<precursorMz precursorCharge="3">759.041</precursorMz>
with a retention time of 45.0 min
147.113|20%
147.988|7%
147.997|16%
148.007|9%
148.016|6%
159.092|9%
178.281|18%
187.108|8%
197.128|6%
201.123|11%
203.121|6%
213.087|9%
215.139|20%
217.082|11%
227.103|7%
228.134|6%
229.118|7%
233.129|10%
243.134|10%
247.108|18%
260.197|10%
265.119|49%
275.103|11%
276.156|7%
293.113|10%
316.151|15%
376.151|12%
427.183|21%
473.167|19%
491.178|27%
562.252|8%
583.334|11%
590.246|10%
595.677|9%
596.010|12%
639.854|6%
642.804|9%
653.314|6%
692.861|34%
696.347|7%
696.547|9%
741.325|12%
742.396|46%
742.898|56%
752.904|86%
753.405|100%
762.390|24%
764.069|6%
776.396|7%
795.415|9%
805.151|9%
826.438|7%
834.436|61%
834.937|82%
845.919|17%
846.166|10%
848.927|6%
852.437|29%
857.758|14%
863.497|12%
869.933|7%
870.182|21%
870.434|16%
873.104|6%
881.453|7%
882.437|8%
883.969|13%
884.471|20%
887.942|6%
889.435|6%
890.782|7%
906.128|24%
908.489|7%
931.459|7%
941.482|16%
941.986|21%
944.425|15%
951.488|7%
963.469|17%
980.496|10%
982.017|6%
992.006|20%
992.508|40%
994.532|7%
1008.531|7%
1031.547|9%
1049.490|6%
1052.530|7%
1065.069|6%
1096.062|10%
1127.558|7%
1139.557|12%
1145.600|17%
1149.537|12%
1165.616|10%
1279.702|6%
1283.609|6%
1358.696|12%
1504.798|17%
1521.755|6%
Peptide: EYTDVYPEIIERAGYSLEK
Confidence: confident, 99%
Lower-ranked matches: n/a
Modifications: none; Elemental formula: C103H155N23O35; Calculated mass: 2274.1056 Da; Explained intensity: 42%; Backbone bonds with an ion: 10 of 18; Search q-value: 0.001; Order taken from the database: E1-Y2, P7-E8, E11-L17
Peak annotations: {"753.405": "y13 2+ isotope", "752.904": "y13 2+", "834.937": "y14 2+ isotope", "834.436": "y14 2+", "265.119": "a2", "992.508": "y17 2+ isotope", "491.178": "b4-H2O", "941.986": "y16 2+ isotope", "884.471": "y15 2+ isotope", "992.006": "y17 2+", "147.113": "y1", "1504.798": "y13", "941.482": "y16 2+", "316.151": "internal TDV", "883.969": "y15 2+", "376.151": "b3-H2O", "275.103": "b2-H2O", "1165.616": "y10", "293.113": "b2", "590.246": "b5-H2O", "276.156": "y2", "1052.530": "y9", "639.854": "y11 2+"}

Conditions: Species in the dataset: Homo sapiens and Mus musculus. Experimental condition: genotype: JMJD5 wild type. Digestion was done with trypsin. The fragmentation method was HCD, and the measurements were made on Orbitrap Fusion Lumos.